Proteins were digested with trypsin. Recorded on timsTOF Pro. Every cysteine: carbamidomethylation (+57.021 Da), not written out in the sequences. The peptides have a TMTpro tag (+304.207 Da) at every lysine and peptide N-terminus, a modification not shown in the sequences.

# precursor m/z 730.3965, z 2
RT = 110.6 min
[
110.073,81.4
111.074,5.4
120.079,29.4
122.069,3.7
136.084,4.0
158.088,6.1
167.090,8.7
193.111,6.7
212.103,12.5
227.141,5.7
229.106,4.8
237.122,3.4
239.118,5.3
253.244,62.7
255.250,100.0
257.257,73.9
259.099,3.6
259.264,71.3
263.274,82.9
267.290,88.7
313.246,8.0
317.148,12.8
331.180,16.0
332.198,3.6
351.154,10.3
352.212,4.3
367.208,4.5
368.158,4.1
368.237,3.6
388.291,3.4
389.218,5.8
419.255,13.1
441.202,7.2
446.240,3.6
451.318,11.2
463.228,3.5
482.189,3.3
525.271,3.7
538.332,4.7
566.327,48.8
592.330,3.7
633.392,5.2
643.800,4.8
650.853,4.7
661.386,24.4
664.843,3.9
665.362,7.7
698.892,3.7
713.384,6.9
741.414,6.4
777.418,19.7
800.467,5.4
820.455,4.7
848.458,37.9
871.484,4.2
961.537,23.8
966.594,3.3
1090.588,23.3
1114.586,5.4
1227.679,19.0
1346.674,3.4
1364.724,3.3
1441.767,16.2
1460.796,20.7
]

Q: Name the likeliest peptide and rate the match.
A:
1. NFPNAIEHTL (0.99)

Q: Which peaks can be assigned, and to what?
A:
  110.07 H immonium
  566.33 b2
  848.46 b5
  120.08 F immonium
  961.54 b6
  1090.59 b7
  777.42 b4
  419.26 b1
  665.36 y6-H2O
  820.46 a5
  538.33 a2
  368.16 internal-EHT
  664.84 b9 2+

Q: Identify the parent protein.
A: Ubiquitin-like modifier-activating enzyme 1 (Uba1, G3IBG3), residues 636 to 645.

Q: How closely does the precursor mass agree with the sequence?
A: The expected m/z is 730.3969, making the error -0.5 ppm.